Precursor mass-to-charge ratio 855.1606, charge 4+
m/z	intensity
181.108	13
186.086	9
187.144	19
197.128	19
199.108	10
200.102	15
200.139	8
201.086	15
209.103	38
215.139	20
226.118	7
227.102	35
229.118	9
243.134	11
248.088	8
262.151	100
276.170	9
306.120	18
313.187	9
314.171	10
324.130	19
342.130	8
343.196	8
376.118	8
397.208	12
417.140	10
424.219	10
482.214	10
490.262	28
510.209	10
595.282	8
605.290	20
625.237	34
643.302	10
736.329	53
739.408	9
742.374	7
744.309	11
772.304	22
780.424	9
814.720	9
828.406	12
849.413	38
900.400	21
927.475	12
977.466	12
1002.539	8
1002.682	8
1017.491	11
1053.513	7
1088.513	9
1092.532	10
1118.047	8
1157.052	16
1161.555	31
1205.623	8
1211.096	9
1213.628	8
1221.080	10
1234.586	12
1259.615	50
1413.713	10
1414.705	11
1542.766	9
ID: HADWDFKPVSEIGRPFTEAEQQIMDIDSR (prob. 0.99)
Molecular formula: C150H225N41O49S | Calculated mass: 3416.6096 Da | Cleavages seen: 18 of 28 | Protein: Citrate lyase, subunit1 (CT1089, Q8KDG1) | Protein positions: 218-246 | Residues the ladder does not order: H1-A2, I12-A19, I26-D27, S28-R29
Peak labels: y(2) at 262.151, y(4) at 490.262, y(5) at 605.290, y(6) at 736.329, y(7) at 849.413, y(8) at 977.466, y(10) at 1234.586, y(18)++ at 1053.513, y(19)++ at 1118.047, y(20)++ at 1161.555, y(21)++ at 1211.096, y(22)++ at 1259.615, b(2) at 209.103, b(3) at 324.130, b(4) at 510.209, b(5) at 625.237, b(6) at 772.304, b(7) at 900.400, b(19)++ at 1092.532, b(20)++ at 1157.052, b(21)++ at 1221.080, y(9)-NH3 at 1088.513, b(3)-H2O at 306.120, a(2) at 181.108, a(4) at 482.214, a(6) at 744.309, internal PV at 197.128, internal EA at 201.086, internal EI-CO at 215.139, internal DI at 229.118, internal EI at 243.134, internal FK at 276.170, internal DWD at 417.140

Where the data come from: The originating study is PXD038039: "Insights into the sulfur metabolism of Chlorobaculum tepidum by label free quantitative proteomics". Organism(s): Chlorobaculum tepidum TLS. Label-free proteomics of the green sulfur bacterium Chlorobaculum tepidum at different metabolic states: sulfur production (10 h), start (20 h) and end (40 h) of sulfur consumption after incubation. Whole cell lysates and purified extracellular sulfur globules were analysed. Sample details: material: whole cell lysate; time: 20 hours post incubation. Protease used: trypsin. Fragmentation mode: HCD.